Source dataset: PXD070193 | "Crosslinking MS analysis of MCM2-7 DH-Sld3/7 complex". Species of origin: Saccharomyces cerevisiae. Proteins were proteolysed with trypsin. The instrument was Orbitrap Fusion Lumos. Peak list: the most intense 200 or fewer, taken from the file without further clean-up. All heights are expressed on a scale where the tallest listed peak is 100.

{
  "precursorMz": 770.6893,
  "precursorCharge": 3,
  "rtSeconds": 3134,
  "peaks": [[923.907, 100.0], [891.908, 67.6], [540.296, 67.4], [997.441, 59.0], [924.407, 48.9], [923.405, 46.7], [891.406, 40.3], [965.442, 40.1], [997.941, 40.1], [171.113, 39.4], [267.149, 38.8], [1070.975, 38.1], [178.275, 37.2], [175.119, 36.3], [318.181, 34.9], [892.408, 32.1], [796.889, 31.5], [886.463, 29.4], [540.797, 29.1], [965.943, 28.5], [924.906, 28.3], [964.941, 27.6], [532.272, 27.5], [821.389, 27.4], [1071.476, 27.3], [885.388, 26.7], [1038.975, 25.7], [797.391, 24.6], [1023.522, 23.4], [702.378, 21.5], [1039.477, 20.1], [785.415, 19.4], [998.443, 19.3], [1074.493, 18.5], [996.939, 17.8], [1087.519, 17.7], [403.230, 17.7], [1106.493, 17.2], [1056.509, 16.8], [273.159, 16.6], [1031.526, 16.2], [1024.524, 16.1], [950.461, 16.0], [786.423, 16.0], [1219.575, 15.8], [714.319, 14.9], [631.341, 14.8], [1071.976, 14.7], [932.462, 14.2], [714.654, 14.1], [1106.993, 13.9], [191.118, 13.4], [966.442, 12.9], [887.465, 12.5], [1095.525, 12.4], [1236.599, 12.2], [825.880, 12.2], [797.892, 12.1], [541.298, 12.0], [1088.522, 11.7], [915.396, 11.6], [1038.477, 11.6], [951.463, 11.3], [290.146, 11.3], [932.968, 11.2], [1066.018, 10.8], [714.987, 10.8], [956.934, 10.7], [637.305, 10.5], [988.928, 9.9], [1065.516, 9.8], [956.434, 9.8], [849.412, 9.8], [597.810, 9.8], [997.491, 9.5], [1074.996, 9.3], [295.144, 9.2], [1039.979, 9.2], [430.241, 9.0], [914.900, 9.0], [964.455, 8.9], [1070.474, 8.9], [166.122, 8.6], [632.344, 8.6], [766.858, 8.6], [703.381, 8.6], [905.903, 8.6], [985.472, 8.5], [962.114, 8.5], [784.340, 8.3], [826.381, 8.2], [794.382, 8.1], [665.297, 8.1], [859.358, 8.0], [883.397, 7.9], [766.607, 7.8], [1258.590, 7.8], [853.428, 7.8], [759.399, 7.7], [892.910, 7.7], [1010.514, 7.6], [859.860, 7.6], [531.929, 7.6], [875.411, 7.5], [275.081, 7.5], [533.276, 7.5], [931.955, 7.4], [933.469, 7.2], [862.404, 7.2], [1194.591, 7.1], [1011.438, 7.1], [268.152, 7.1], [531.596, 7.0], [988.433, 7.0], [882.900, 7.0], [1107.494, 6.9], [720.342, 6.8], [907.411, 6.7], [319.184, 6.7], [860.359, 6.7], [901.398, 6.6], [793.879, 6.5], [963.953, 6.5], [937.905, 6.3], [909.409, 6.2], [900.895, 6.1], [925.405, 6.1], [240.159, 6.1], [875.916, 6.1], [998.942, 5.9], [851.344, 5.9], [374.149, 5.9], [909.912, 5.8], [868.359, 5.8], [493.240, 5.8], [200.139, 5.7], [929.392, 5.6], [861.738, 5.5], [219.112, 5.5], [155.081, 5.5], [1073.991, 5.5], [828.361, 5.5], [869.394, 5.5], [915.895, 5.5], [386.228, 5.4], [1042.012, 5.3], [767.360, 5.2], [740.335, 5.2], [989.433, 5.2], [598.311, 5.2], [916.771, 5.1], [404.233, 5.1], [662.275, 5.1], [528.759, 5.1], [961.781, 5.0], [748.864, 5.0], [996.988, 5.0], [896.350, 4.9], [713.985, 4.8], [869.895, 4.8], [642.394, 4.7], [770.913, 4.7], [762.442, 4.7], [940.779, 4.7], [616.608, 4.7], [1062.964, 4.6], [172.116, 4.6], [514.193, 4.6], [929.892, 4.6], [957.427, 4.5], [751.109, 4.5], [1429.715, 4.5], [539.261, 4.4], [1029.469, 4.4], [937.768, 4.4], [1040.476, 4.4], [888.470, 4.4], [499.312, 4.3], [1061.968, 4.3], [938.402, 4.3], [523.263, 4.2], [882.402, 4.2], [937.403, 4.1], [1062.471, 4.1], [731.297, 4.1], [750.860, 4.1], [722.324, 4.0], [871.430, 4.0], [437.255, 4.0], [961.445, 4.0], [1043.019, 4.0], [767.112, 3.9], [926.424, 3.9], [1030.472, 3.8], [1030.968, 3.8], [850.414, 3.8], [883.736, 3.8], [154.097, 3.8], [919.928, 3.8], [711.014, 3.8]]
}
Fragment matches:
- 175.119: y1 +R
- 290.146: y2 +D
- 403.230: y3 +I
- 532.272: y4 +E
- 631.341: y5 +V
- 702.378: y6 +A
- 849.412: y7 +M[Oxidation]
- 950.461: y8 +T
- 1087.519: y9 +H
- 722.324: y12^2 +VC[Carbamidomethyl]D[Dehydrated]
- 859.358: y14^2 +C[Carbamidomethyl]N
- 923.405: y15^2 +K
- 996.939: y16^2 +F
- 1070.474: y17^2 +F
- 713.985: y17^3
- 171.113: b2 +VA
- 318.181: b3 +F
- 785.415: y7-CH4SO
- 886.463: y8-CH4SO
- 1023.522: y9-CH4SO
- 891.406: y15-CH4SO^2
- 914.900: y15-NH3^2
- 964.941: y16-CH4SO^2
- 988.433: y16-NH3^2
- 1038.477: y17-CH4SO^2
- 1061.968: y17-NH3^2
- 374.149: int C[Carbamidomethyl]NV
- 172.116: b2+i
- 319.184: b3+i
- 404.233: y3+i
- 533.276: y4+i
- 632.344: y5+i
- 703.381: y6+i
- 786.423: y7-CH4SO+i
- 850.414: y7+i
- 859.860: y14^2+i
- 860.359: y14^2+2i
- 887.465: y8-CH4SO+i
- 888.470: y8-CH4SO+2i
- 891.908: y15-CH4SO^2+i
- 892.408: y15-CH4SO^2+2i
- 892.910: y15-CH4SO^2+3i
- 915.396: y15-NH3^2+i
- 915.895: y15-NH3^2+2i
- 923.907: y15^2+i
- 924.407: y15^2+2i
- 924.906: y15^2+3i
- 951.463: y8+i
- 965.442: y16-CH4SO^2+i
- 965.943: y16-CH4SO^2+2i
- 966.442: y16-CH4SO^2+3i
- 988.928: y16-NH3^2+i
- 989.433: y16-NH3^2+2i
- 1024.524: y9-CH4SO+i
- 1038.975: y17-CH4SO^2+i
- 1039.477: y17-CH4SO^2+2i
- 1039.979: y17-CH4SO^2+3i
- 1062.471: y17-NH3^2+i
- 1062.964: y17-NH3^2+2i
- 1088.522: y9+i
Rank 1: VAFFKC[Carbamidomethyl]NVC[Carbamidomethyl]D[Dehydrated]HTM[Oxidation]AVEIDR
Confidence: 0.80